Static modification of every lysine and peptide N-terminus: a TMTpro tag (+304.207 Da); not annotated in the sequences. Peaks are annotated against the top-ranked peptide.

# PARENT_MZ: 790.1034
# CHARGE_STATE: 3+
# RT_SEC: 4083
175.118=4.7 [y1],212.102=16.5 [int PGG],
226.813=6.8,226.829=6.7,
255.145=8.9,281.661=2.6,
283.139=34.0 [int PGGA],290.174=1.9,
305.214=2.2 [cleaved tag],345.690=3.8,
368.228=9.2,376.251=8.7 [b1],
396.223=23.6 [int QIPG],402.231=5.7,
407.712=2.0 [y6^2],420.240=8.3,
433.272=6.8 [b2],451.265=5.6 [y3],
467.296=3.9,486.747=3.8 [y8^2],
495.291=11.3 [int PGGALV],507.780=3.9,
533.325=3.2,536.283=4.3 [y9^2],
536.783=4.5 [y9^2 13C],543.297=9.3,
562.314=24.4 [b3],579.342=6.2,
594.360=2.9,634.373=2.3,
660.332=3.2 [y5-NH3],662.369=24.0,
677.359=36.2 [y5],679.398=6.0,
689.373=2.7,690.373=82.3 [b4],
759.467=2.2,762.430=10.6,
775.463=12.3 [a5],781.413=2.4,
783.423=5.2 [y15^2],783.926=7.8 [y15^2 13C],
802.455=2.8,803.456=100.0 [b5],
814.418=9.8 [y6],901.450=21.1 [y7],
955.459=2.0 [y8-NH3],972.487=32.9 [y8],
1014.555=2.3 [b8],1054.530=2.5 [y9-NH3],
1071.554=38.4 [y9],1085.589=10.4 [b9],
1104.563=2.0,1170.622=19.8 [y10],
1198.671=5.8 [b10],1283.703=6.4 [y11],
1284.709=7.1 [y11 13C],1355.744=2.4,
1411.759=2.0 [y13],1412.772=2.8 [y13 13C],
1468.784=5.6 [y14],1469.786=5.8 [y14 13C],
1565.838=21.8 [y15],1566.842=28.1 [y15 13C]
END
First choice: AGEQIPGGALVVASHPEYIR
Confidence: 0.99
Elemental formula: C100[13C]7H171N27[15N]2O31
Calculated mass: 2367.2871 Da
Mass error: +0.5 ppm
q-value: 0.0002
Protein: Xaa-Pro aminopeptidase (pepP, Q6MR92)
Location: 19-38
Taxon: Bdellovibrio bacteriovorus
Precursor neutral mass: 2367.288 Da
Stretches of unproven order: P16-E17, Y18-I19

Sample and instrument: Organism of origin: Bdellovibrio bacteriovorus HD100. Experimental condition: strain: HD100 and K-12 MG1655; material: cell pellet; genotype: wild type; medium: Ca/HEPES buffer. Protease: trypsin. The mass spectrometer used for acquisition was Orbitrap Fusion Lumos.